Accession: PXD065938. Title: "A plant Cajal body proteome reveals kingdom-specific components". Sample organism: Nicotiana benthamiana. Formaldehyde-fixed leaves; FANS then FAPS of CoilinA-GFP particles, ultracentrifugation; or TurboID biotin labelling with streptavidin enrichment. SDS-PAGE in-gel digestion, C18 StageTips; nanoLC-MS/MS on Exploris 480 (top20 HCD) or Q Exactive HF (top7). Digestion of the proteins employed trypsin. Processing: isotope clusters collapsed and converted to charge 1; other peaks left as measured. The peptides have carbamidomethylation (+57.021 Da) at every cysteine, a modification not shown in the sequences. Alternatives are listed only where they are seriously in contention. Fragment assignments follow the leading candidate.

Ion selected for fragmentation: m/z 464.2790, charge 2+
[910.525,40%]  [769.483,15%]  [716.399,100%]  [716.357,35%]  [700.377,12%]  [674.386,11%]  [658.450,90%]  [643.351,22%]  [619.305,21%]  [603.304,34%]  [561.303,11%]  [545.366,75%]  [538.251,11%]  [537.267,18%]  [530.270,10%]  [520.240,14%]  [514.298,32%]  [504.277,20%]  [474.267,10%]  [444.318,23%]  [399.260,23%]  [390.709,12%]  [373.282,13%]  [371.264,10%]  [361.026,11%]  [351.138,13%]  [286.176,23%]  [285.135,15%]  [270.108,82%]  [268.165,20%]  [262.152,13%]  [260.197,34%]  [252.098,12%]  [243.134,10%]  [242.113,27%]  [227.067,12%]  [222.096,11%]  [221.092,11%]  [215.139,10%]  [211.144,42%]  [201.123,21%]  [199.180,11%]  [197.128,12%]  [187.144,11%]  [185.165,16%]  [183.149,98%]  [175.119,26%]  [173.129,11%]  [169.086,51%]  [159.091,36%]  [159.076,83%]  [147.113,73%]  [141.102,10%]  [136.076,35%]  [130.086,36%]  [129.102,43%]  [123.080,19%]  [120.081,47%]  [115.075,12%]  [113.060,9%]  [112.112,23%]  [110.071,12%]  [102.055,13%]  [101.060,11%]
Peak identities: 147.113 = y1 +K, 260.197 = y2 +I, 373.282 = y3 +L, 444.318 = y4 +A, 545.366 = y5 +T, 658.450 = y6 +L, 270.108 = b2 +[Delta:H(2)C(2)]-DQ, 129.102 = y1-18, 130.086 = y1-17, 769.483 = y7-17, 252.098 = b2-18, 537.267 = b5-18, 538.251 = b5-17, 242.113 = a2, 268.165 = int(LTA-18), 286.176 = int(LTA), 399.260 = int(LTAL)
Proposed peptide: [Delta:H(2)C(2)]-DQLTALIK (0.85) / something else (0.15)
Modified residues: an acetaldehyde adduct on the N-terminus
Error: -0.3 ppm
Share of listed intensity explained: 36%
Bonds covered: 6 of 7
Order taken from the database: D1-Q2